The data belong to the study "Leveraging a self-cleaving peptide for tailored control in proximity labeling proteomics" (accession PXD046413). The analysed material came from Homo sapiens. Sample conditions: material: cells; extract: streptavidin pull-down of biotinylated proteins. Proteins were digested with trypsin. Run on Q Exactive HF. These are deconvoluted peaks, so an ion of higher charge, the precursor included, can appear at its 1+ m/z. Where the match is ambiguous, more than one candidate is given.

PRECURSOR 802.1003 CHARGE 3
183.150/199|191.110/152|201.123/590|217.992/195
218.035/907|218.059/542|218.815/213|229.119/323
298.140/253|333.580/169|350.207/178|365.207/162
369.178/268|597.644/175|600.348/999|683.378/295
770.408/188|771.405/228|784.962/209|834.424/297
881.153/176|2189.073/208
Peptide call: ISVPQDPKSSYLKNQMLSQLK [0.60]
Explained peaks: b2 = 201.123; y11++ = 683.378; y13++ = 770.408